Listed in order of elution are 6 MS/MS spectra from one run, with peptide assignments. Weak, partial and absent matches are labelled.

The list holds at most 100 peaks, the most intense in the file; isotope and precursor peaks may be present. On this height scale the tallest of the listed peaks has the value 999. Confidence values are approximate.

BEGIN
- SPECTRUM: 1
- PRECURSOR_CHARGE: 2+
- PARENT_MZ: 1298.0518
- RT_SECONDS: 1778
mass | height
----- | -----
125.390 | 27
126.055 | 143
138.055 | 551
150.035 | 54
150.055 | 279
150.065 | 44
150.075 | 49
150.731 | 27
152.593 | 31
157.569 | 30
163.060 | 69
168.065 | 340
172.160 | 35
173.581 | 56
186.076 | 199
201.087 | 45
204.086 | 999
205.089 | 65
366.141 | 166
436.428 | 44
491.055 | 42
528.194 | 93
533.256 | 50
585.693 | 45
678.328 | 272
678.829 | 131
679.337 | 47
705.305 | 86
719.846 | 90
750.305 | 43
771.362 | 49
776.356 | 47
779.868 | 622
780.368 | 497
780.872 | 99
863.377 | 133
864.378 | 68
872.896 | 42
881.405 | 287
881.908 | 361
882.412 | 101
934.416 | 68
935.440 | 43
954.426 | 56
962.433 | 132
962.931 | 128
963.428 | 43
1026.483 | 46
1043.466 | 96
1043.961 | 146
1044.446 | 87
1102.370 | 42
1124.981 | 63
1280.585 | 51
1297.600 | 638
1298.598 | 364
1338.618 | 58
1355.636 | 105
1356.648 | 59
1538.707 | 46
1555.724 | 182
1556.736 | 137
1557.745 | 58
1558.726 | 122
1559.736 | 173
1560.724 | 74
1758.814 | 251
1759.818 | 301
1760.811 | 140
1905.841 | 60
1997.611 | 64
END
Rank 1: AEPPLNASAGDQEEK carrying about 1038 Da of N-glycan of unsettled composition, taking the precursor as the M+1 isotope peak
Conf.: highly likely
Fragment annotation: HexNAc = 204.086; HexNAc fragment = 138.055; HexNAc-2H2O = 168.065; Y1 iso1 = 1759.818; y13++ = 678.328; Y1 = 1758.814; HexNAc-H2O = 186.076; Y0 = 1555.724; HexHexNAc = 366.141; Y1 iso2 = 1760.811; Y0 iso1 = 1556.736; y8 = 863.377; y13++ iso1 = 678.829; y13 = 1355.636; Hex2HexNAc = 528.194; y6 = 705.305; y9 = 934.416; y8 iso1 = 864.378; HexNAc iso1 = 205.089; y13 iso1 = 1356.648; Y0 iso2 = 1557.745; y13-NH3 = 1338.618; b13 = 1280.585; y4 = 533.256; y7 = 776.356; y13++ iso2 = 679.337; b2 = 201.087

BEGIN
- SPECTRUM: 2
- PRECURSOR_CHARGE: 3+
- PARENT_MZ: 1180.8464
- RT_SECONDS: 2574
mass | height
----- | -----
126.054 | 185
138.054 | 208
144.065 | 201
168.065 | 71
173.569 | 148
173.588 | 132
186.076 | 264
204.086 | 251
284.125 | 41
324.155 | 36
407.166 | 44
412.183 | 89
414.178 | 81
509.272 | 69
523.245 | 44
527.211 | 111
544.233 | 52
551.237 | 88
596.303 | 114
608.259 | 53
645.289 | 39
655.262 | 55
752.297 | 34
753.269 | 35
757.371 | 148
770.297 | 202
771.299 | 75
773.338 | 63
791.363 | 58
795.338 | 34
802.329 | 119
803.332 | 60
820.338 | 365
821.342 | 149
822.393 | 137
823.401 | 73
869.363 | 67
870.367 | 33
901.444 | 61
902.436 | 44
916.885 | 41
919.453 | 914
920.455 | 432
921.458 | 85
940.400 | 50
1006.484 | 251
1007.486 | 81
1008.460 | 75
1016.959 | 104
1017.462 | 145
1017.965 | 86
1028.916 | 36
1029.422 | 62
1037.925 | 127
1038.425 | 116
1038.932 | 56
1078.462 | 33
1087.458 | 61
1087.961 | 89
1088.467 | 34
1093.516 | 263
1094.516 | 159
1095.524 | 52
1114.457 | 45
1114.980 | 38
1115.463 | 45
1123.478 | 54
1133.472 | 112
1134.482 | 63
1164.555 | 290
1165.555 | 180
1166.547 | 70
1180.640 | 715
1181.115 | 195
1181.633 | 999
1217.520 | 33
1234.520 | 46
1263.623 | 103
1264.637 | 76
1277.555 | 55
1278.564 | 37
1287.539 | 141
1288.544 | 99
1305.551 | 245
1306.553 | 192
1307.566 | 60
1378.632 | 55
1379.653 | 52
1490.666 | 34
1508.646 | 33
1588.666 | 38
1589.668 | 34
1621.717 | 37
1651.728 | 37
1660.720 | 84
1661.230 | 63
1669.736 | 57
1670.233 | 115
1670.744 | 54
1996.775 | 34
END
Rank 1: not identified

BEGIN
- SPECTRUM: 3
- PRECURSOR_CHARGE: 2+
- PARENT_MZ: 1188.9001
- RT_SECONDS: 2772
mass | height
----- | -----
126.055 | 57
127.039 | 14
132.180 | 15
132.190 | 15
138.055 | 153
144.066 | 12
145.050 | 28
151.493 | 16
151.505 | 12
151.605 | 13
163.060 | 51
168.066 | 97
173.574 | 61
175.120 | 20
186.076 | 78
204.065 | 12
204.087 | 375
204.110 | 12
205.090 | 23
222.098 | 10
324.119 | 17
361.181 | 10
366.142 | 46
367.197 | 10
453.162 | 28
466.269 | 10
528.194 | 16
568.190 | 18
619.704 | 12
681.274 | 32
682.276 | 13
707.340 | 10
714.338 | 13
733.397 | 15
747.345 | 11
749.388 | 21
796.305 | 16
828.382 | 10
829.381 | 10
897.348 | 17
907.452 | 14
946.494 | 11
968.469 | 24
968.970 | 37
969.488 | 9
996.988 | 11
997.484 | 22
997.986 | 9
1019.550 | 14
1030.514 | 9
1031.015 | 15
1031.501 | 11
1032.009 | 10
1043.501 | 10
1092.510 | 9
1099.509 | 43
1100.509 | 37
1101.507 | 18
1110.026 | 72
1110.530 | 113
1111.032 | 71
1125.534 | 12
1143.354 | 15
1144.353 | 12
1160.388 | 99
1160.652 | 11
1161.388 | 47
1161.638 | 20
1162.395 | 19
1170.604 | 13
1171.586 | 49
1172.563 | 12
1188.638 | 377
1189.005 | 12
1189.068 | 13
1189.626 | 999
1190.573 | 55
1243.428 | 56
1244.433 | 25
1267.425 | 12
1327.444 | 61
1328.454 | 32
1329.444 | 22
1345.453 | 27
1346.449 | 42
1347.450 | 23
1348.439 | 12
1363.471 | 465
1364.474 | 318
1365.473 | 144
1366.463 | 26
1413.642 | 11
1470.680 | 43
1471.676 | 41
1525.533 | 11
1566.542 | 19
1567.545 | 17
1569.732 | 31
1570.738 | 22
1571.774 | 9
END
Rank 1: N[Glycan:HexNAc2Hex5]C[Methylthio]TDIDEC[Methylthio]R
Conf.: highly likely
PTMs: an N-glycan of composition HexNAc2Hex5 on N1, methylthio (MMTS) blocking on C2 and methylthio (MMTS) blocking on C8
Theoretical neutral mass: 2375.7995 Da
Explained intensity: 40%
Fragment annotation: Y1 = 1363.471; HexNAc = 204.087; Y1 iso1 = 1364.474; HexNAc fragment = 138.055; Y1 iso2 = 1365.473; Y0 = 1160.388; HexNAc-2H2O = 168.066; HexNAc-H2O = 186.076; Y0 iso1 = 1161.388; HexHexNAc = 366.142; y5 = 681.274; y3 = 453.162; HexNAc iso1 = 205.090; y1 = 175.120; Y0 iso2 = 1162.395; Y2 = 1566.542; y4 = 568.190; y7 = 897.348; Y2 iso1 = 1567.545; y2 = 324.119; y6 = 796.305; Hex2HexNAc = 528.194; y5 iso1 = 682.276; HexNAc fragment = 144.066

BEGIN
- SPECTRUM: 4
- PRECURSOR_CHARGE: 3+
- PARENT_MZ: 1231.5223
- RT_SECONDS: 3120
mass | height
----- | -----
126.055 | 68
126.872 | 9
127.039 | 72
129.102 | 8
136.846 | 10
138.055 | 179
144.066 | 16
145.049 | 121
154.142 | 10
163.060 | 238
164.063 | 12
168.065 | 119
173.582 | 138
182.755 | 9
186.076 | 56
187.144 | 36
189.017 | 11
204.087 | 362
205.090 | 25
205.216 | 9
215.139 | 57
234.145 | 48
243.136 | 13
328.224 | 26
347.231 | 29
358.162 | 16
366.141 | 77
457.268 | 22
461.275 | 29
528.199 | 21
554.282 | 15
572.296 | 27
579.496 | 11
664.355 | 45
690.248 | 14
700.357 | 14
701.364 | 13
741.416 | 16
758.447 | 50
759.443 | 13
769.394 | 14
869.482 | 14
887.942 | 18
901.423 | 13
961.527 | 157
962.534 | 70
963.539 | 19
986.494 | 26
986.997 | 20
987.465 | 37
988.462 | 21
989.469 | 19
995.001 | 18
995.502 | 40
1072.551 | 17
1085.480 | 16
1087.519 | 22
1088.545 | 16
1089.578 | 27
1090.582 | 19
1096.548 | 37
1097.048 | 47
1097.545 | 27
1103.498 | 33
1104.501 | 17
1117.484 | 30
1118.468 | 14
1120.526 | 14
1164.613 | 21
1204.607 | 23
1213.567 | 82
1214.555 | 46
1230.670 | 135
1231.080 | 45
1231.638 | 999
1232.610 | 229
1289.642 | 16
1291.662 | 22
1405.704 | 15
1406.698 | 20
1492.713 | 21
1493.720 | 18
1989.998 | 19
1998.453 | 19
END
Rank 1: TLLEDQSNSDQPSLN[Glycan:HexNAc2Hex8]LSK as its M+1 isotope
Conf.: highly likely
PTMs: an N-glycan of composition HexNAc2Hex8 on N15
Theoretical neutral mass: 3690.5512 Da
Explained intensity: 34%
Fragment annotation: HexNAc = 204.087; HexNAc fragment = 138.055; HexNAc-2H2O = 168.065; HexHexNAc = 366.141; b2 = 215.139; HexNAc-H2O = 186.076; y7 = 758.447; y2 = 234.145; Y1++ iso1 = 1097.048; Y0++ iso1 = 995.502; Y1++ = 1096.548; a2 = 187.144; b10 = 1103.498; y4 = 461.275; y3 = 347.231; Y1++ iso2 = 1097.545; b5 = 572.296; b3 = 328.224; HexNAc iso1 = 205.090; b4 = 457.268; Hex2HexNAc = 528.199; Y0++ = 995.001; y16++ = 887.942; b10 iso1 = 1104.501; internal LED = 358.162; y12 = 1289.642; y7-NH3 = 741.416; HexNAc fragment = 144.066; b10-H2O = 1085.480; b5-H2O = 554.282; y8-NH3 = 869.482; b6 = 700.357; b8 = 901.423; b6 iso1 = 701.364; internal LE = 243.136; y1-H2O = 129.102

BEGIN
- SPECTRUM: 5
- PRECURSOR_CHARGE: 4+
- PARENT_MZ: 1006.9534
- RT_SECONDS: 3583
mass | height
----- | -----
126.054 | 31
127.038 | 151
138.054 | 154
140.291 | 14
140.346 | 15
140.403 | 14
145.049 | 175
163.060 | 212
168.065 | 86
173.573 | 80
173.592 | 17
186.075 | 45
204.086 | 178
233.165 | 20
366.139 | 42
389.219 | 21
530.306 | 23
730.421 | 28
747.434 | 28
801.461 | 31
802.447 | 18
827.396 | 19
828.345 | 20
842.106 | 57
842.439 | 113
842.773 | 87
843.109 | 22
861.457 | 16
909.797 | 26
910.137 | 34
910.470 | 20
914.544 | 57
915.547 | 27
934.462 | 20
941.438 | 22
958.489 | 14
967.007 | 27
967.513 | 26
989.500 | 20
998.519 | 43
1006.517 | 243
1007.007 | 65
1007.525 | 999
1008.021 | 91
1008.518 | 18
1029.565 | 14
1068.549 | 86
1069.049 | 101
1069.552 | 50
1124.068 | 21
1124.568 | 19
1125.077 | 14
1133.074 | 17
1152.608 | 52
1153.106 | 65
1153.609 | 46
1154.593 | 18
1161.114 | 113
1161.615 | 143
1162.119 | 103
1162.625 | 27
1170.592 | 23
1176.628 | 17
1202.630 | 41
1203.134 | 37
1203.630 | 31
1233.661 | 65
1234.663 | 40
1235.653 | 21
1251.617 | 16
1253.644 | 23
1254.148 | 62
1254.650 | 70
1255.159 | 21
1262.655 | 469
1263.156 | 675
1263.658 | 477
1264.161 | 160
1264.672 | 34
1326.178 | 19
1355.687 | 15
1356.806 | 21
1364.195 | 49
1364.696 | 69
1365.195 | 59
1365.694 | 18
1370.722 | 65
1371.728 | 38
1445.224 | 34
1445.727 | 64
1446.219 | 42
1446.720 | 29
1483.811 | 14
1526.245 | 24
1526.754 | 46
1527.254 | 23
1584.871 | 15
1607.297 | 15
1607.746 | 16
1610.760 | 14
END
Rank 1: LFQPN[Glycan:HexNAc2Hex8]HTIHGFDLASINIQR as its M+1 isotope
Conf.: highly likely
PTMs: an N-glycan of composition HexNAc2Hex8 on N5
Theoretical neutral mass: 4022.7890 Da
Explained intensity: 55%
Fragment annotation: Y1++ iso1 = 1263.156; Y1++ iso2 = 1263.658; Y1++ = 1262.655; HexNAc = 204.086; Y1++ iso3 = 1264.161; HexNAc fragment = 138.054; Y0++ iso1 = 1161.615; Y1+++ iso1 = 842.439; Y0++ = 1161.114; Y0++ iso2 = 1162.119; Y1+++ iso2 = 842.773; HexNAc-2H2O = 168.065; Y2++ iso1 = 1364.696; y11 = 1233.661; y12 = 1370.722; Y3++ iso1 = 1445.727; Y2++ iso2 = 1365.195; Y1+++ = 842.106; y8 = 914.544; Y2++ = 1364.195; Y4++ iso1 = 1526.754; HexNAc-H2O = 186.075; HexHexNAc = 366.139; Y3++ iso2 = 1446.219; y11 iso1 = 1234.663; y12 iso1 = 1371.728; Y3++ = 1445.224; Y2+++ iso1 = 910.137; y7 = 801.461; Y3++ iso3 = 1446.720; y6 = 730.421; y17++ = 967.007; y8 iso1 = 915.547; Y0++ iso3 = 1162.625; Y2+++ = 909.797; y17++ iso1 = 967.513; Y4++ = 1526.245; y4 = 530.306; Y4++ iso2 = 1527.254; Y1+++ iso3 = 843.109; b3 = 389.219; Y2+++ iso2 = 910.470; a2 = 233.165; Y2++ iso3 = 1365.694; y10 = 1176.628; y15++ = 861.457; y14 = 1584.871; y9 = 1029.565; y13 = 1483.811; y17-NH3++ = 958.489

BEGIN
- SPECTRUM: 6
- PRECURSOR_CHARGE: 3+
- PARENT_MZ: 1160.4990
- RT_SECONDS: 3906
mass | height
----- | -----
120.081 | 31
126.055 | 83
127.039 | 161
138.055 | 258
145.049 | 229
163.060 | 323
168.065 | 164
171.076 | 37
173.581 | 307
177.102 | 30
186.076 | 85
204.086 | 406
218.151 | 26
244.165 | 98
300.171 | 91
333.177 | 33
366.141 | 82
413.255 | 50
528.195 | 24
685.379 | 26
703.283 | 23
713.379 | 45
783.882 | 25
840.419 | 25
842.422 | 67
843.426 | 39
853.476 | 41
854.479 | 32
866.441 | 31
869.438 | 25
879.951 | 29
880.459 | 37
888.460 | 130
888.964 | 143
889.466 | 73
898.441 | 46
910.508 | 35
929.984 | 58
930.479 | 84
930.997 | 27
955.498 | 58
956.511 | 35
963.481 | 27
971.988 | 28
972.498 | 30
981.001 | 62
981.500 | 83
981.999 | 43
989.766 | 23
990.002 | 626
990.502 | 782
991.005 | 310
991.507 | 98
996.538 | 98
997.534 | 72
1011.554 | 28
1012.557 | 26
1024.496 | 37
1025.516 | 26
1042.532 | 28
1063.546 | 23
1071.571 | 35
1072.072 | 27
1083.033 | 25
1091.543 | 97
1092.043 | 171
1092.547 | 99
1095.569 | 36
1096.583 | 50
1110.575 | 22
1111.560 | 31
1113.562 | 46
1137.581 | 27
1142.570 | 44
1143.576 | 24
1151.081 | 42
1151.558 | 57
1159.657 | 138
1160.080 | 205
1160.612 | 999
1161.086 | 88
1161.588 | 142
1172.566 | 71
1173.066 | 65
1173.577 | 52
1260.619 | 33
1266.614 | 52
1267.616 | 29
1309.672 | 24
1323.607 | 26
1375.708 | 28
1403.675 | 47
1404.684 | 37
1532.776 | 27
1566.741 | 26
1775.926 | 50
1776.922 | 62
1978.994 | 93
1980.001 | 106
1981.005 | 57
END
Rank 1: LWLYHELSAFN[Glycan:HexNAc2Hex8]GTPK as its M+1 isotope
Conf.: highly likely
PTMs: an N-glycan of composition HexNAc2Hex8 on N11
Theoretical neutral mass: 3477.4856 Da
Explained intensity: 51%
Fragment annotation: Y1++ iso1 = 990.502; Y1++ = 990.002; HexNAc = 204.086; Y1++ iso2 = 991.005; HexNAc fragment = 138.055; Y2++ iso1 = 1092.043; HexNAc-2H2O = 168.065; Y0++ iso1 = 888.964; Y0++ = 888.460; Y1 iso1 = 1980.001; Y2++ iso2 = 1092.547; y2 = 244.165; Y1++ iso3 = 991.507; Y2++ = 1091.543; Y1 = 1978.994; b2 = 300.171; HexNAc-H2O = 186.076; HexHexNAc = 366.141; Y0++ iso2 = 889.466; Y3++ = 1172.566; b6 = 842.422; Y3++ iso1 = 1173.066; Y0 iso1 = 1776.922; b7 = 955.498; Y1 iso2 = 1981.005; Y3++ iso2 = 1173.577; Y0 = 1775.926; b3 = 413.255; b9 = 1113.562; b5 = 713.379; b6 iso1 = 843.426; b9-H2O = 1095.569; b10 = 1260.619; imm(F) = 120.081; b8 = 1042.532; b13 = 1532.776; a5 = 685.379; Hex2HexNAc = 528.195; y10 = 1063.546

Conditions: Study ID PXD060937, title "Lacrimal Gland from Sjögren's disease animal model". The analysed material came from Mus musculus. The sample: material: lacrimal gland; strain: BALB/c; health: healthy control; time: 38 weeks of age; extract: urea lysate, S-Trap tryptic digest. Enzyme: trypsin. The instrument in this experiment was Orbitrap Fusion ETD; ions were fragmented by HCD.